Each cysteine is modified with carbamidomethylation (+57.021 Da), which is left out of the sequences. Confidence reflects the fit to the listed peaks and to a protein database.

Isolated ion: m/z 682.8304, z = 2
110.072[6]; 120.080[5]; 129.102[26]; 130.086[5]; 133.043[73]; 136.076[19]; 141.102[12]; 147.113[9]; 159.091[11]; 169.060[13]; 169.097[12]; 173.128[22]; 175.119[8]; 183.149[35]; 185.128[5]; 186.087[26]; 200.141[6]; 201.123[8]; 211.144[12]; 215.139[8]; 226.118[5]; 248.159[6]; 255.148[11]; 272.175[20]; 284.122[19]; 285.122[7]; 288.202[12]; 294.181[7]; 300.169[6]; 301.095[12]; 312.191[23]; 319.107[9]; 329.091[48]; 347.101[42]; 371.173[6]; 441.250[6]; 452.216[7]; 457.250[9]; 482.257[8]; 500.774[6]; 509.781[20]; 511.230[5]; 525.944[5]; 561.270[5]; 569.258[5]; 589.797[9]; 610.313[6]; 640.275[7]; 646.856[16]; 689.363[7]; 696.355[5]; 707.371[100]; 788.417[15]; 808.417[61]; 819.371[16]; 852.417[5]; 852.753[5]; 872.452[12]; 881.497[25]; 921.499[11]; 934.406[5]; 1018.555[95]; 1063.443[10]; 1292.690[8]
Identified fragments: 147.113: y(1), 248.159: y(2), 482.257: y(4), 610.313: y(6), 707.371: y(7), 808.417: y(8), 921.499: y(9), 1018.555: y(10), 509.781: y(10)²⁺, 589.797: y(11)²⁺, 347.101: b(3), 129.102: y(1)-H2O, 130.086: y(1)-NH3, 689.363: y(7)-H2O, 500.774: y(10)-H2O²⁺, 169.060: b(2)-H2O, 329.091: b(3)-H2O, 640.275: b(6)-H2O, 319.107: a(3), 183.149: int. PI-CO, 211.144: int. PI, 215.139: int. IT, 226.118: int. PGA, 294.181: int. PIT-H2O, 312.191: int. PIT, 371.173: int. CPI, 120.080: imm(F), 133.043: imm(C(cam))
Top candidate: EGCPITPGASFTK - 99%
Formula: C59H93N15O20S
Calculated monoisotopic mass: 1363.6442 Da
Error: +1.5 ppm
Species: Nasonia vitripennis
Stretches of unproven order: E1-G2, G8-A9, S10-F11

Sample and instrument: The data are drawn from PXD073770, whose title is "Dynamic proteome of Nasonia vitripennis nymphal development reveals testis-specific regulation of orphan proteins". The origin of the sample is Nasonia vitripennis. The digest was prepared with trypsin. Data were collected on Q Exactive HF.